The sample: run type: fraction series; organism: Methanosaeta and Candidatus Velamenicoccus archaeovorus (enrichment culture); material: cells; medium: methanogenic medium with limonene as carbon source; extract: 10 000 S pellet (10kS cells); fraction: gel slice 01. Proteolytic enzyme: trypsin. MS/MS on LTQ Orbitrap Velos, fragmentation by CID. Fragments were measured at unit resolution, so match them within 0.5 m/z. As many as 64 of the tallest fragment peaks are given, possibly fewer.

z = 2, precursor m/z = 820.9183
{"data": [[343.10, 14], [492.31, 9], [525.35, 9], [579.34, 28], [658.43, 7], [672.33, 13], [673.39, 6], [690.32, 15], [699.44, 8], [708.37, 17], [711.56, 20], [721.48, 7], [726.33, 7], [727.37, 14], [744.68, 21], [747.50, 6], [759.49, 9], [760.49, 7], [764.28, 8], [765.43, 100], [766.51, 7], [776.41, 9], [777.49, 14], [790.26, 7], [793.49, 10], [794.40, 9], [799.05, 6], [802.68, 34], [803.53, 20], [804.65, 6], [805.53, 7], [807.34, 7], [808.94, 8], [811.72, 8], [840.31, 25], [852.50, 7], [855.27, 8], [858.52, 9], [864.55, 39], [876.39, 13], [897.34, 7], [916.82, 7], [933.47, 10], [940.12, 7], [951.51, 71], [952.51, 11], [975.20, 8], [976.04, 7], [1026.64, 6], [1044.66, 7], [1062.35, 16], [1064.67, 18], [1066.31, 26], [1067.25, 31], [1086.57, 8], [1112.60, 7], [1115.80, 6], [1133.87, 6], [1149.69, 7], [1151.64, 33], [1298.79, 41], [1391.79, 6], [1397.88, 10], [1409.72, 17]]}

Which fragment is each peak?
765.43 y7 | 951.51 y9 | 1298.79 y12 | 864.55 y8 | 1151.64 y11 | 579.34 y5 | 1064.67 y10 | 708.37 y6 | 1409.72 b13 | 690.32 b6 | 777.49 b7 | 343.10 b3 | 876.39 b8 | 672.33 b6-H2O | 952.51 y9 iso1 | 933.47 b9 | 1397.88 y13 | 858.52 b8-H2O | 492.31 y4 | 699.44 y13²⁺ | 1149.69 b11 | 1044.66 b10-H2O | 766.51 y7 iso1 | 747.50 y7-H2O | 1391.79 b13-H2O

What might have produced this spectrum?
NEVFSLSVGESFLGR
Estimated probability: 0.99

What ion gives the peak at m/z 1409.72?
That peak, m/z 1409.72, is b13: the first 13 residues (NEVFSLSVGESFL), charge 1+.

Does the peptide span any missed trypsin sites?
No, none.

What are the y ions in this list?
y4, y5, y6, y7, y8, y9, y10, y11, y12 and y13.

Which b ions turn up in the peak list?
b3, b6, b7, b8, b9, b11 and b13.